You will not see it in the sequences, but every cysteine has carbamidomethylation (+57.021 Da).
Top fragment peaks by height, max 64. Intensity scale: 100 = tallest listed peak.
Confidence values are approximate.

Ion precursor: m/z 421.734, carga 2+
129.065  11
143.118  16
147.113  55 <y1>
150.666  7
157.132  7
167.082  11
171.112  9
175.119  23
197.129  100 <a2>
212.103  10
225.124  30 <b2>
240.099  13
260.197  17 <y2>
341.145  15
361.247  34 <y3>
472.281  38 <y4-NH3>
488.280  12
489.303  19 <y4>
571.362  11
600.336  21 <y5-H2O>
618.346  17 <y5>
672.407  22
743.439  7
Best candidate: [Gln->pyro-Glu]-QLEQTLK (confidence 99%)
Monoisotopic mass: 841.4545 Da
Cleavages seen: 5 of 6
Source protein: Arfaptin-1 (ARFIP1, P53367)
Residues: 347-353
Taxon: Homo sapiens
Observed mass: 841.453 Da

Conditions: Biological source: Homo sapiens. Recorded for this sample: strain: ARPE-19; material: late endosomes; genotype: wild type. Protease: trypsin. The instrument in this experiment was Q Exactive HF.